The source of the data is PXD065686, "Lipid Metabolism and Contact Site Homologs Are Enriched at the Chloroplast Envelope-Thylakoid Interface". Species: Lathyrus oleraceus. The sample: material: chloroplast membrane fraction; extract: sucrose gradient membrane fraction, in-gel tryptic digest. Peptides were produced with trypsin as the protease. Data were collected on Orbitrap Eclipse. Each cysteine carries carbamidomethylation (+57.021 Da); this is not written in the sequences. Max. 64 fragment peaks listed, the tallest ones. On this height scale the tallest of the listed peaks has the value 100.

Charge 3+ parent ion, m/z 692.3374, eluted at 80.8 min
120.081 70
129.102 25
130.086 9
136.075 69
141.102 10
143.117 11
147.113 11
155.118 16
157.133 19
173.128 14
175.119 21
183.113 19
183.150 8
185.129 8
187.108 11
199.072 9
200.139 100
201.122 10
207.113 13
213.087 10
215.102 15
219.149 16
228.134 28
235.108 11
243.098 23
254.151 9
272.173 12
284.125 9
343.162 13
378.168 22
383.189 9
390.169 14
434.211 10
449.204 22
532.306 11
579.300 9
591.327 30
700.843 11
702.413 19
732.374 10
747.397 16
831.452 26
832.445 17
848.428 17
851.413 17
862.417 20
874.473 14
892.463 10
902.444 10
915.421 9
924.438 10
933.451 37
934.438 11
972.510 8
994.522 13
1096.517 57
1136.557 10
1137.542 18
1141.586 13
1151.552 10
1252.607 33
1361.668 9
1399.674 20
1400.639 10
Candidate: NIDVYAFGVYADDDEIKK
How sure: 99%
Elemental formula: C94H139N21O32
Calculated monoisotopic mass: 2073.9895 Da
Precursor mass error: +0.4 ppm
Cleavages seen: 9 of 17
Protein match: Chalcone isomerase domain-containing protein (KIW84_032202, A0A9D4XV48)
Position in protein: 115-132
Peak identities: 200.139 = a_2; 120.081 = imm(F); 136.075 = imm(Y); 1096.517 = y_9; 933.451 = y_8; 1252.607 = y_11; 228.134 = b_2; 129.102 = y_1-H2O; 378.168 = internal DVY; 449.204 = internal DVYA; 1399.674 = y_12; 862.417 = y_7; 747.397 = y_6; 215.102 = internal DV; 207.113 = internal YA-CO; 343.162 = b_3; 235.108 = internal YA; 187.108 = internal DV-CO; 147.113 = y_1; 924.438 = y_16²⁺; 130.086 = y_1-NH3